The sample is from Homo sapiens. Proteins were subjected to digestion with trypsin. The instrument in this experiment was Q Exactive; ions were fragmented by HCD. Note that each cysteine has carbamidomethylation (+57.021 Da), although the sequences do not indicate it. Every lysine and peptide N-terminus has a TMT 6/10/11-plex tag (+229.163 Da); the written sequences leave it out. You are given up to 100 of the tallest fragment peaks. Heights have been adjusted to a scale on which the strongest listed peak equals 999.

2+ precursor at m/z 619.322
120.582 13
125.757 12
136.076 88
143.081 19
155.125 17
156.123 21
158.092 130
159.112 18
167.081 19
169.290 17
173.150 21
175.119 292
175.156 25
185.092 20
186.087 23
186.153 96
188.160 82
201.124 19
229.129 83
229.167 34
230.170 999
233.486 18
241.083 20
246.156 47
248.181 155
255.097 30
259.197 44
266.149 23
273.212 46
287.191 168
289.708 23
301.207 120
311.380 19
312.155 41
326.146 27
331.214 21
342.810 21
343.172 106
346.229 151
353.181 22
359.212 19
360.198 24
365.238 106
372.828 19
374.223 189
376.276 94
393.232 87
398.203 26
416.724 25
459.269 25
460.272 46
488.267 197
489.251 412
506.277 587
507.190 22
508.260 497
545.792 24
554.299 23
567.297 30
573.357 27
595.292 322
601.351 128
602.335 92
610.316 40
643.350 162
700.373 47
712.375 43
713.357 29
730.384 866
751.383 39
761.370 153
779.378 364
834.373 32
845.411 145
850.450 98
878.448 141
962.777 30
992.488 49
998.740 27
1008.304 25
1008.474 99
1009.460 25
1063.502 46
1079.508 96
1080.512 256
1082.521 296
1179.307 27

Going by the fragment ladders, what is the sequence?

The precursor is at m/z 619.322, its charge is 2+, and its neutral mass is 1236.629 Da.

Here is the y series, read from the C-terminus and starting from water plus a proton (19.018):
y1 175.119: +156.101 = R
y2 246.156: +71.037 = A
y3 360.198: +114.042 = N
y4 459.269: +99.071 = V
y6 643.350: +184.081 = perhaps P + S (order unknown)
y7 730.384: +87.034 = S
y8 845.411: +115.027 = D
From the end of the y ladder to the whole peptide (MH+): 392.23 = Y with the terminal +229.16

b series (read from the N-terminus; start 1.007, a proton):
b1 393.232: +392.225 = Y with the terminal +229.16
b2 508.260: +115.028 = D
b3 595.292: +87.032 = S
b5 779.378: +184.086 = perhaps P + S (order unknown)
b6 878.448: +99.070 = V
b7 992.488: +114.040 = N
Taking water and the last b ion from MH+ leaves 227.14 = perhaps A + R, or L/I + N, or Q + V (order unknown)

Result: YDS{184.086}VNAR, incomplete where a mass is shown.

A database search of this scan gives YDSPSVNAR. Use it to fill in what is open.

PS weighs 184.085, for the gap of 184.086.
Total: 1236.630 Da calculated, 1236.629 Da from the precursor.

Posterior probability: 99%
Fragment ions:
y1 175.119
y2 246.156
y3 360.198
y4 459.269
y6 643.350
y7 730.384
y8 845.411
b1 393.232
b2 508.260
b3 595.292
b5 779.378
b6 878.448
b7 992.488
y1-NH3 158.092
y2-NH3 229.129
y3-NH3 343.172
y7-H2O 712.375
y7-NH3 713.357
b5-H2O 761.370
a1 365.238
a3 567.297
a5 751.383
a6 850.450
precursor-H2O^2 610.316
SP-H2O internal 167.081
SP internal 185.092
NA internal 186.087
PSVN internal 398.203
imm. Y 136.076
tag ion 230.170